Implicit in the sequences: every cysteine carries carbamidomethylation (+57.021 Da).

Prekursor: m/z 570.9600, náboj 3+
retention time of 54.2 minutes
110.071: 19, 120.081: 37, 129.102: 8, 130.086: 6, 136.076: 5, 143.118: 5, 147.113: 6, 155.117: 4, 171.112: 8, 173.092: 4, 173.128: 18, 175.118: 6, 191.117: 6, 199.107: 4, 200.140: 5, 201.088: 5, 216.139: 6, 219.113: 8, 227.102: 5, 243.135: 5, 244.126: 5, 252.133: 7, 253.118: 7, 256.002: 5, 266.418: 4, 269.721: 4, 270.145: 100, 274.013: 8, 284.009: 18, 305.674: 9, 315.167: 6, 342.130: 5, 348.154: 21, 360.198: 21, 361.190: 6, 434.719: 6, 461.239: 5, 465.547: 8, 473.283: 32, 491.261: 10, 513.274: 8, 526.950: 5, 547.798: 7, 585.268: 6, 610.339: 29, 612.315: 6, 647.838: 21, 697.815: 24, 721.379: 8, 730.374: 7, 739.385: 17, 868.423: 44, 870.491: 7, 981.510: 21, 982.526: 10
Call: (+42.01)-NLFAEIIEEHLANR
Posterior probability: 0.90
Other candidates: none
Modifications: acetylation on the N-terminus; Formula: C76H119N21O24; Monoisotopic mass: 1709.8737 Da; Cleavages seen: 11 of 13; Source protein: Histone PARylation factor 1 (HPF1, Q9NWY4); Taxon: Homo sapiens; Observed mass: 1709.858 Da
Annotation: 110.071 imm(H); 120.081 imm(F); 173.092 internal AE-CO; 175.118 y1; 191.117 internal FA-CO; 201.088 internal AE; 219.113 internal FA; 243.135 internal EI; 252.133 b2-H2O; 253.118 b2-NH3; 270.145 b2; 305.674 y5++; 348.154 internal FAE; 360.198 y3; 361.190 y6-H2O++; 434.719 y7++; 461.239 internal LFAE; 473.283 y4; 491.261 y8++; 547.798 y9++; 610.339 y5; 612.315 y10++; 647.838 y11++; 721.379 y12++; 730.374 b6; 739.385 y6; 868.423 y7; 981.510 y8

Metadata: The biological source of the sample is Homo sapiens. The digest was prepared with trypsin. Ion dissociation was performed by HCD.